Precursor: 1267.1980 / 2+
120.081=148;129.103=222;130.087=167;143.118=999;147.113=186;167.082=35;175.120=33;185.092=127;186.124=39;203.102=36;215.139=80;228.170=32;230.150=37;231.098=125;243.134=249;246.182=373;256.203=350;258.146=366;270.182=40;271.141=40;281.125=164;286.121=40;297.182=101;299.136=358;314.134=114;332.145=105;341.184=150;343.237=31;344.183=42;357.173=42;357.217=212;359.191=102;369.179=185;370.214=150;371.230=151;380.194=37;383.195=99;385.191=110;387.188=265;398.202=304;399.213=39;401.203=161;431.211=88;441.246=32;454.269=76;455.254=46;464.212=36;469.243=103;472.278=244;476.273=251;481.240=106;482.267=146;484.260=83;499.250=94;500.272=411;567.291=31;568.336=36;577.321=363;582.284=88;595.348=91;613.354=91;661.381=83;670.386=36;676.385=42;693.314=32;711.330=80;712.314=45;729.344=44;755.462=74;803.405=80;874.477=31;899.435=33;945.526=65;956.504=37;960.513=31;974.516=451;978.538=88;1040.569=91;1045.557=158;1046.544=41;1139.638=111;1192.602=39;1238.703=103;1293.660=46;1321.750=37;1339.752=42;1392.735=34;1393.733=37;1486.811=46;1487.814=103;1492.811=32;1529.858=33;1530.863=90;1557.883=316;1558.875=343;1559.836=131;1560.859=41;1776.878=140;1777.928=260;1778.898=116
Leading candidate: IETGVLKPGM[Oxidation]VVTFAPSNVTTEVK (90%)
PTMs: oxidation on M10
Formula: C113H189N27O36S
Calculated mass: 2532.3509 Da
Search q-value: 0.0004
Precursor neutral mass: 2532.381 Da
Stretches of unproven order: I1-E2, K7-V11, P16-N18, T21-E22
Matched peaks:
120.081	Imm-F
129.103	y1-H2O
130.087	y1-NH3
147.113	y1
215.139	a2
228.170	y2-H2O
243.134	b2
246.182	y2
258.146	int(TGV)
270.182	int(GVL)
281.125	int(PSN-H2O)
299.136	int(PSN)
314.134	int(TTE-H2O)
332.145	int(TTE)
344.183	b3
357.217	y3-H2O
371.230	int(TGVL)
383.195	b4-H2O
387.188	int(ETGV)
398.202	int(PSNV)
401.203	b4
431.211	int(VTTE)
472.278	a5
476.273	y4
482.267	b5-H2O
499.250	int(PSNVT)
500.272	b5
577.321	y5
595.348	b6-H2O
613.354	b6
676.385	y6
956.504	y9-H2O
974.516	y9
1045.557	y10
1192.602	y11
1293.660	y12
1392.735	y13
1393.733	y13 M+1
1559.836	b15

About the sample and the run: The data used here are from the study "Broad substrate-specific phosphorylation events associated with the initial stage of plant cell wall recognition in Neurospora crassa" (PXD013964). In terms of species, the sample is from Neurospora crassa. Proteolytic enzyme: trypsin. MS instrument: Q Exactive.